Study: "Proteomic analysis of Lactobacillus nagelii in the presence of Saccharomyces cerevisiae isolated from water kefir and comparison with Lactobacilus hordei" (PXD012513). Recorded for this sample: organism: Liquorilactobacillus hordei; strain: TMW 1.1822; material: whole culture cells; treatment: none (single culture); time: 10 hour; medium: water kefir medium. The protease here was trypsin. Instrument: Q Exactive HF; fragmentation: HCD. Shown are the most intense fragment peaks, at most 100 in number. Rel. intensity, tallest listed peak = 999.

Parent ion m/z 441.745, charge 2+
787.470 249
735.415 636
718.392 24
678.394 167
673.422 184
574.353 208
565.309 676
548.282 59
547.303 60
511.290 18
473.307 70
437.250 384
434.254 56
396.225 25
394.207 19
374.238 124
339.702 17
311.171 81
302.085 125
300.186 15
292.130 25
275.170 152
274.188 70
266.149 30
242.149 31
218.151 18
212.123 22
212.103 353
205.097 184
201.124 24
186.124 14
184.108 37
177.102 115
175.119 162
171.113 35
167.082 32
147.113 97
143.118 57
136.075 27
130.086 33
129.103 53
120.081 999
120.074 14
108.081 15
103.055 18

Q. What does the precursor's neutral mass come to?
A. (m/z − 1.00728) × 2 = 881.475 Da.

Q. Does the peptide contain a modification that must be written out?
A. No.

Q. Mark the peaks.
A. [(175.119, "y1"), (274.188, "y2"), (437.250, "y3"), (565.309, "y4"), (678.394, "y5"), (339.702, "y5++"), (735.415, "y6"), (205.097, "b2"), (547.303, "y4-H2O"), (548.282, "y4-NH3"), (718.392, "y6-NH3"), (177.102, "a2"), (143.118, "int(GI-CO)"), (171.113, "int(GI)"), (242.149, "int(IQ)"), (292.130, "int(QY)"), (120.081, "imm F"), (136.075, "imm Y")]

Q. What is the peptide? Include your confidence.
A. FGIQYVR
Certainty: 99%

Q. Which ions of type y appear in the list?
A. y1, y2, y3, y4, y5 and y6.